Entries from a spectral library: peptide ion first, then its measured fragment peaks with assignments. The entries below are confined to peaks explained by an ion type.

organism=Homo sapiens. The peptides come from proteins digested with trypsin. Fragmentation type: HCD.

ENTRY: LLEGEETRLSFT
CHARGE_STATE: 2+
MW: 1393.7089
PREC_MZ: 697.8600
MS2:
102.0551/97 y1-H2O
120.0656/79 y1
120.0808/343 Imm-F
159.0780/51 int EG-CO
173.1281/91 int LS-CO
187.0711/106 int EG
199.1803/999 a2
201.1234/85 int LS
215.1391/117 int LE-CO
227.1752/514 b2
243.1339/94 int LE
267.1341/143 y2
356.2161/69 b3
623.3478/67 y5
688.8621/46 parent-H2O 2+
724.3947/173 y6
853.4344/183 y7
982.4882/130 y8
1039.5056/614 y9
1128.6011/112 b10
1150.5320/142 y10-H2O
1151.5215/49 y10-NH3
1168.5476/835 y10
1281.6128/107 y11
Confidence: high

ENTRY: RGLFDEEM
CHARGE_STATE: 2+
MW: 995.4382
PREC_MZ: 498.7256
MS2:
102.0553/618 Imm-E
104.0531/475 Imm-M
120.0808/633 Imm-F
150.0581/999 y1
261.0898/373 y2-H2O
327.2146/117 b3
446.2880/117 a4
474.2831/193 b4
589.3057/917 b5
690.3558/285 a6
701.3255/66 b6-NH3
718.3509/832 b6
819.3984/506 a7
847.3928/608 b7
Confidence: high

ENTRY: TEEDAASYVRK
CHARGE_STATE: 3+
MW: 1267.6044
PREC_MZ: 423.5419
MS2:
102.0553/412 Imm-E
129.1022/661 y1-H2O
130.0861/345 y1-NH3
136.0756/999 Imm-Y
147.1126/426 y1
203.1023/786 a2
213.0867/157 b2-H2O
231.0973/415 b2
326.6925/137 y5 2+
362.2130/141 y6 2+
397.7277/188 y7 2+
402.2832/259 y3
455.2433/176 y8 2+
510.7583/356 y9-H2O 2+
519.7621/196 y9 2+
565.3453/400 y4
575.2803/125 y10-H2O 2+
634.3689/148 y5-H2O
652.3780/787 y5
723.4149/355 y6
794.4514/191 y7
909.4849/128 y8
Confidence: high

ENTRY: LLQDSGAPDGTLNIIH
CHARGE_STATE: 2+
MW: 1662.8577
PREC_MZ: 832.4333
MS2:
101.0713/395 Imm-Q
110.0715/313 Imm-H
156.0766/357 y1
199.1803/362 a2
215.1394/66 int TL
216.0977/79 int SGA
226.1186/69 int GAP
227.1749/221 b2
242.1499/155 int LQ
244.0926/205 int QD
269.1605/122 y2
329.1822/88 int TLN
331.1246/162 int QDS
355.2340/105 b3
357.1785/78 int LQD
444.2085/138 int LQDS
490.2632/113 y9 2+
496.2886/111 y4
557.2925/93 b5
598.2803/122 int PDGTLN
685.3526/74 b7
710.3406/82 y14-H2O 2+
767.4385/178 y7
979.5188/999 y9
1050.5653/95 y10
1107.5737/172 y11
1194.6105/178 y12
1309.6365/224 y13
Confidence: high

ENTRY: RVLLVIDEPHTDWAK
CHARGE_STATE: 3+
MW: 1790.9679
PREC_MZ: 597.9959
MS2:
102.0553/388 Imm-E
110.0714/441 Imm-H
120.0808/402 b2-NH3 2+
129.1022/722 y1-H2O
130.0861/481 y1-NH3
147.1126/708 y1
159.0916/163 Imm-W
185.1646/189 int VL-CO
201.1233/250 y2-NH3
213.1596/146 int VL
217.0818/165 int TD
218.1494/179 y2
229.1180/461 int ID
235.1192/249 int PH
245.0763/217 int DE
379.1848/270 y6 2+
404.2279/231 y3
418.7097/291 y7-H2O 2+
427.7106/717 y7 2+
451.1907/134 int PHTD
482.3442/518 b4
483.2287/204 y8-H2O 2+
553.4168/209 a5
581.4126/944 b5
620.3039/354 y5
685.8779/150 b12-H2O 2+
694.4956/182 b6
694.8792/524 b12 2+
757.3599/280 y6
809.5231/999 b7
823.4351/209 b14 2+
854.4129/453 y7
938.5652/772 b8
1098.4749/192 y9
Confidence: high